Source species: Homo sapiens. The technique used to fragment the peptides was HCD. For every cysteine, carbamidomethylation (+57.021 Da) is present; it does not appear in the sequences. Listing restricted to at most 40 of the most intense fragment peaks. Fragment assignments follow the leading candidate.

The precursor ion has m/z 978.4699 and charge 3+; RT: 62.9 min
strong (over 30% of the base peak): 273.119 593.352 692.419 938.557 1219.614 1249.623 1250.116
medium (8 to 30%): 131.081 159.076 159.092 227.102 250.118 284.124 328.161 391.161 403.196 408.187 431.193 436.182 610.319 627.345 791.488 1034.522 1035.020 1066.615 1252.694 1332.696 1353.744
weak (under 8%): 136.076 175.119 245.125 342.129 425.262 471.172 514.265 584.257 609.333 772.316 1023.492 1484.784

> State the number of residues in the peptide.
Residues: 25.

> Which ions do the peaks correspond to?
131.08	a2
136.08	Y immonium
159.08	b2
159.09	W immonium
175.12	y1
227.10	internal-PE
245.13	a3
273.12	b3
284.12	internal-PEG
342.13	internal-PED
408.19	a4
425.26	y3
431.19	internal-PEGF
436.18	b4
471.17	internal-PEDE
584.26	internal-PEDEL
593.35	y5
692.42	y6
791.49	y7
938.56	y8
1034.52	y17^2
1035.02	y17^2 iso1
1066.62	y9
1249.62	y21^2
1250.12	y21^2 iso1
1252.69	y10
1353.74	y11
1484.78	y12

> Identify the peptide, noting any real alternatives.
SANYPEGFPEDELMTWQFVVPAHLR, probability 0.99

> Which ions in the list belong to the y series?
y1, y3, y5, y6, y7, y8, y9, y10, y11, y12, y17 and y21.

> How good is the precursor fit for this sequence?
The theoretical m/z is 978.4691, which gives an error of +0.8 ppm.

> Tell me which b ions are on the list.
b2, b3 and b4.

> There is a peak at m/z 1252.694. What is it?
m/z 1252.694: y10, the last 10 residues (WQFVVPAHLR), charge 1+.